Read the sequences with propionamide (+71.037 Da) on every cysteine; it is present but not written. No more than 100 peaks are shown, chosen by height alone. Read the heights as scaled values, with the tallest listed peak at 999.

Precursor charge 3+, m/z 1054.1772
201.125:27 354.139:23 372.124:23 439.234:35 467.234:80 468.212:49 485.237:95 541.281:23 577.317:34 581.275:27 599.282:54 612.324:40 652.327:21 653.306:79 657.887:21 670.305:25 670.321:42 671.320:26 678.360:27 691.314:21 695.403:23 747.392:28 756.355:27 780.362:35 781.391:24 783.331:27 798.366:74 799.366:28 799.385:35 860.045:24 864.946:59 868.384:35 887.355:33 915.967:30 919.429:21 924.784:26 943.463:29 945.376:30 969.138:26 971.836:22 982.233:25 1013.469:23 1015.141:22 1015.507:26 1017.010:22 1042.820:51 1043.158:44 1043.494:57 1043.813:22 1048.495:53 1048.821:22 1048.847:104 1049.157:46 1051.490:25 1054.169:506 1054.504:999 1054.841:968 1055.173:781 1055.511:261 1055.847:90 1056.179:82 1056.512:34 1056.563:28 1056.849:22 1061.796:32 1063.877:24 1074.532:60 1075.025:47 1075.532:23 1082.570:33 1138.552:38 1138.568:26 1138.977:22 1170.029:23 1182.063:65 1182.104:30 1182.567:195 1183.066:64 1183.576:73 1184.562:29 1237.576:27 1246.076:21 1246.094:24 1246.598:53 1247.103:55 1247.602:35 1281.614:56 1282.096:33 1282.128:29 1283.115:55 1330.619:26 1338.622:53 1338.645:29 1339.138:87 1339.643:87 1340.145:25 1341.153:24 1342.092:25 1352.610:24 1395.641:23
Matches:
1. EGANINAQSQN[Deamidated]GFTPLYMAAQENHIDVVK, high, 85%
Modifications: deamidation on N11
Molecular formula: C136H210N38O47S
Matched intensity: 63%
Backbone bonds with an ion: 9 of 28
Protein: Ankyrin-2 (ANK2, Q01484)
Protein positions: 119-147
Taxon: Homo sapiens
Neutral mass: 3159.510 Da
Order not shown by the fragments: E1-I5, G12-M18, Q21-K29
Assigned peaks: 1054.50 p+++ iso1; 1054.84 p+++ iso2; 1055.17 p+++ iso3; 1054.17 p+++; 485.24 b5; 467.23 b5-H2O; 798.37 b8; 1182.06 y21++; 1074.53 y19++; 1281.61 y23++; 1247.10 y22++ iso2; 599.28 b6; 1246.60 y22++ iso1; 1048.50 p-NH3+++; 1338.62 y24++; 468.21 b5-NH3; 1075.03 y19++ iso1; 1049.16 p-NH3+++ iso2; 670.32 b7; 612.32 y11++; 1138.55 y20++; 1247.60 y22++ iso3; 780.36 b8-H2O; 868.38 b9-NH3; 799.37 b8 iso1; 581.28 b6-H2O; 1237.58 y22-NH3++; 671.32 b7 iso1; 1342.09 b25-H2O++; 1246.09 y22++; 541.28 y9++; 1075.53 y19++ iso2; 354.14 b4-H2O; 1013.47 b10; 1017.01 y18++; 1048.82 p-NH3+++ iso1

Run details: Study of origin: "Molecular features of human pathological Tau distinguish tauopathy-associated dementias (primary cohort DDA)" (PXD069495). Organism: Homo sapiens. Recorded for this sample: material: cerebral cortex; clinical group: Alzheimer disease; extract: sarkosyl-insoluble fraction. Peptides were produced with trypsin as the protease. Measurements were performed with timsTOF Pro as the instrument.